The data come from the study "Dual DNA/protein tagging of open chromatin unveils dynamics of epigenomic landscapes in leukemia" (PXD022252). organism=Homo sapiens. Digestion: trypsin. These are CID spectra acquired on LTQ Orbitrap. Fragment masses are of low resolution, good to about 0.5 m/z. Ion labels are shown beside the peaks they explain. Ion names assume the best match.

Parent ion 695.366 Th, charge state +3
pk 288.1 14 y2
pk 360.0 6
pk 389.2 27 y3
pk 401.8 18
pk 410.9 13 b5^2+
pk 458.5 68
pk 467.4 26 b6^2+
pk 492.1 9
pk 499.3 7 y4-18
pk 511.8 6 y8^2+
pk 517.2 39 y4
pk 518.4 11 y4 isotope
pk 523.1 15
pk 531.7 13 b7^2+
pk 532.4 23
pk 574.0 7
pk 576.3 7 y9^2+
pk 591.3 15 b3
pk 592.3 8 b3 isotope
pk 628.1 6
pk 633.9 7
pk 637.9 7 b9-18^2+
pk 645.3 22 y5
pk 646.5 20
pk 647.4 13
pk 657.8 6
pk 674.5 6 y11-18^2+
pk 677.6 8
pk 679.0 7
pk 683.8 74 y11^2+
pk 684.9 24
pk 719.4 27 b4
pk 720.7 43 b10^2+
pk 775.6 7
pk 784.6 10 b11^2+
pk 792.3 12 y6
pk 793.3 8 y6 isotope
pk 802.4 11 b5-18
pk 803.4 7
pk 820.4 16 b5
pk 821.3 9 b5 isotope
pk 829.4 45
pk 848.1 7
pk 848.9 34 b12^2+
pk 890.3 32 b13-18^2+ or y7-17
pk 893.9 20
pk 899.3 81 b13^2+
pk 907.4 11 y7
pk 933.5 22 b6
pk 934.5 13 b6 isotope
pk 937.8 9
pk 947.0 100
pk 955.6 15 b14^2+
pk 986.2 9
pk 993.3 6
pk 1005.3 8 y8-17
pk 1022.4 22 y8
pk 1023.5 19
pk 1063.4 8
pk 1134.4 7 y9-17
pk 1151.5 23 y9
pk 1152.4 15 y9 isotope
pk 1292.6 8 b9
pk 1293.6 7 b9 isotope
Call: [+229.1629]-YVVQTLEDDFQQTLR [secure]
PTMs: a TMT 6/10/11-plex tag on the N-terminus
Chemical formula: C90[13C]4H147N22[15N]O30
Theoretical neutral mass: 2083.0789 Da
Explained intensity: 61%
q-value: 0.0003
Protein: SUMO-interacting motif-containing protein 1 (SIMC1, Q8NDZ2)
Position in protein: 572-586
Order not fixed by the main ion series: Y1-V3